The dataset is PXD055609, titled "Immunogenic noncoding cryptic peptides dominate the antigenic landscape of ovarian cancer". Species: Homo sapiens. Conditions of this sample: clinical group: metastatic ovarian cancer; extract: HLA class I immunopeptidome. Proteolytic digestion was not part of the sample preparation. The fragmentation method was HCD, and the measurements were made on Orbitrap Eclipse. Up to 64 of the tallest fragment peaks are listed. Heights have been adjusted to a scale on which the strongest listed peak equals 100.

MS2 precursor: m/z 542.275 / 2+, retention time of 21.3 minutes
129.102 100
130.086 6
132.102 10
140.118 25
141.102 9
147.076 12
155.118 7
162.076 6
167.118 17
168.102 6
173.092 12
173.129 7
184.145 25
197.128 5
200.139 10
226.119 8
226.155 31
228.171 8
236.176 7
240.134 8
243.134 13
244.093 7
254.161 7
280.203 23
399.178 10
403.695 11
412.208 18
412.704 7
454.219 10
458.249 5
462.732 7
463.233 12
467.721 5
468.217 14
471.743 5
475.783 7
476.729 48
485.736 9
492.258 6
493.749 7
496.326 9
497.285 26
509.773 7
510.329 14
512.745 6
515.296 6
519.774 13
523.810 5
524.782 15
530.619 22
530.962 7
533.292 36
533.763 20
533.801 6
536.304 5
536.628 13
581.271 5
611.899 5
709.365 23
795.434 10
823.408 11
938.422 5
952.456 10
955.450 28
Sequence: KPRDPDNEL
Confidence: confident
Other contenders: nothing close
Monoisotopic mass: 1082.5356 Da
Cleavages seen: 6 of 8
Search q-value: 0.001
Taxon: Homo sapiens
Measured neutral mass: 1082.535 Da
Residues the ladder does not order: R3-D4, P5-D6
Interpreted peaks:
129.102 100 ?
130.086 6 ?
132.102 10 y1
140.118 25 ?
141.102 9 ?
147.076 12 ?
155.118 7 ?
162.076 6 ?
167.118 17 ?
168.102 6 ?
173.092 12 ?
173.129 7 ?
184.145 25 ?
197.128 5 ?
200.139 10 ?
226.119 8 ?
226.155 31 b2
228.171 8 ?
236.176 7 ?
240.134 8 ?
243.134 13 y2-H2O
244.093 7 ?
254.161 7 ?
280.203 23 ?
399.178 10 ?
403.695 11 b7-NH3(2+)
412.208 18 b7(2+)
412.704 7 ?
454.219 10 ?
458.249 5 ?
462.732 7 ?
463.233 12 ?
467.721 5 b8-H2O(2+)
468.217 14 b8-NH3(2+)
471.743 5 ?
475.783 7 ?
476.729 48 b8(2+)
485.736 9 ?
492.258 6 ?
493.749 7 ?
496.326 9 ?
497.285 26 b4
509.773 7 ?
510.329 14 ?
512.745 6 ?
515.296 6 ?
519.774 13 ?
523.810 5 ?
524.782 15 ?
530.619 22 ?
530.962 7 ?
533.292 36 ?
533.763 20 parent-NH3(2+)
533.801 6 ?
536.304 5 ?
536.628 13 ?
581.271 5 int PRDPD
611.899 5 ?
709.365 23 b6
795.434 10 ?
823.408 11 b7
938.422 5 y8-NH3
952.456 10 b8
955.450 28 y8